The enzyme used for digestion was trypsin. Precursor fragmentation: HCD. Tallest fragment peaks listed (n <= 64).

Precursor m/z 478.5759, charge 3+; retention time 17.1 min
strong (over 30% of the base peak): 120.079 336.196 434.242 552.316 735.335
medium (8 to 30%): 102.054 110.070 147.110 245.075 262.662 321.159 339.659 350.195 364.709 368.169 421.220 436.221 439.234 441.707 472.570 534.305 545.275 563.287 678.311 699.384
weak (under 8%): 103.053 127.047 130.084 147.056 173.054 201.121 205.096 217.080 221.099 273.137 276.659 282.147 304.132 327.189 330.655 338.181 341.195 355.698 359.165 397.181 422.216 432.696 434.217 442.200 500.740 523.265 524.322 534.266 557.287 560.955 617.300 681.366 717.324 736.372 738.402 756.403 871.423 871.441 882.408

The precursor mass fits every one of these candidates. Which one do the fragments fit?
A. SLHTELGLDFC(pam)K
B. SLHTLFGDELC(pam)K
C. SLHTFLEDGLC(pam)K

Candidate B. Matches among the b and y ions: 8 for A, 24 for B and 13 for C.

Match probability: 90%
Labelled peaks: [(102.054, "immonium E"), (110.070, "immonium H"), (120.079, "immonium F"), (130.084, "y1-NH3"), (147.110, "y1"), (173.054, "int. GD"), (201.121, "b2"), (205.096, "int. FG"), (217.080, "int. DE-CO"), (245.075, "int. DE"), (273.137, "y4-H2O^2+"), (276.659, "b5^2+"), (282.147, "y4^2+"), (304.132, "y2-NH3"), (321.159, "y2"), (330.655, "y5-H2O^2+"), (338.181, "b3"), (339.659, "y5^2+"), (341.195, "b6-H2O^2+"), (350.195, "b6^2+"), (359.165, "y6-H2O^2+"), (368.169, "y6^2+"), (421.220, "b4-H2O"), (432.696, "y7-H2O^2+"), (434.242, "y3"), (436.221, "b8^2+"), (439.234, "b4"), (441.707, "y7^2+"), (472.570, "p-H2O^3+"), (500.740, "b9^2+"), (524.322, "a5"), (534.305, "b5-H2O"), (545.275, "y4-H2O"), (552.316, "b5"), (557.287, "b10^2+"), (563.287, "y4"), (617.300, "y10^2+"), (678.311, "y5"), (681.366, "b6-H2O"), (699.384, "b6"), (717.324, "y6-H2O"), (735.335, "y6"), (738.402, "b7-H2O"), (756.403, "b7"), (871.423, "b8"), (882.408, "y7")]